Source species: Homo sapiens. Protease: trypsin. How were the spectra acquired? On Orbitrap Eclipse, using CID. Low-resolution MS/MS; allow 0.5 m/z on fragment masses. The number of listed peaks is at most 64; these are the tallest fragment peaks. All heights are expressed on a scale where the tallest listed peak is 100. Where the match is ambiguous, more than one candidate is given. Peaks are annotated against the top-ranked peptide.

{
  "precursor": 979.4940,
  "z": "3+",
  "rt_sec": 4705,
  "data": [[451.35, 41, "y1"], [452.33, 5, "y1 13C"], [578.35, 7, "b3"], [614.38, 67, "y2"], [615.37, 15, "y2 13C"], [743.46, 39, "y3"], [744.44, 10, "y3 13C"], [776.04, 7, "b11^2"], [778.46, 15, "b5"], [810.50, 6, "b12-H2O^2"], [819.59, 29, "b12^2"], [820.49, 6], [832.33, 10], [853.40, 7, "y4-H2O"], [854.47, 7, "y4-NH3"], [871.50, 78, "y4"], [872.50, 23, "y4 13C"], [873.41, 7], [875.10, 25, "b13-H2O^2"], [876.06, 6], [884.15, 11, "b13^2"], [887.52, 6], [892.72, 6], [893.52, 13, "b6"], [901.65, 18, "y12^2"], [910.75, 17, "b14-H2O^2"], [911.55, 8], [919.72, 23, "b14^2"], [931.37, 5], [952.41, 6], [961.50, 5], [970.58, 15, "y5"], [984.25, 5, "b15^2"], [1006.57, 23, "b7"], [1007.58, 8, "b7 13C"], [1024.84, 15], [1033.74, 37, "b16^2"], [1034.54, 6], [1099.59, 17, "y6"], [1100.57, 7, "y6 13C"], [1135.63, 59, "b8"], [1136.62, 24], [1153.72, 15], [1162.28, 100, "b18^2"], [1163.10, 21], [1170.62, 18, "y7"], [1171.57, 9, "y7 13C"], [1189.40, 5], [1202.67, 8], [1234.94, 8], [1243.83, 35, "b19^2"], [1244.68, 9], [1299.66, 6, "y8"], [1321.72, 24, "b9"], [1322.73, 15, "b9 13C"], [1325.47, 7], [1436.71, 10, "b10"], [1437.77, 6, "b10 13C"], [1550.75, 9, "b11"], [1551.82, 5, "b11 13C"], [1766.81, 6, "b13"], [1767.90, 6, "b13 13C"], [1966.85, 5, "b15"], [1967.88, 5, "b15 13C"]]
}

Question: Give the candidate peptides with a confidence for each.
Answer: (+304.21)-TATSLDLEWDNSEAEVQEYK(+304.21) - very high

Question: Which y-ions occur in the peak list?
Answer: y1, y2, y3, y4, y5, y6, y7, y8 and y12.

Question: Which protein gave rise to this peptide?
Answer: Tenascin-R (TNR, Q92752), residues 606 to 625.

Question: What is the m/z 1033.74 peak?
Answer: You are looking at b16^2 at m/z 1033.74, which corresponds to the first 16 residues (TATSLDLEWDNSEAEV), charge 2+.

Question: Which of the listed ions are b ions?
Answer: b3, b5, b6, b7, b8, b9, b10, b11, b12, b13, b14, b15, b16, b18 and b19.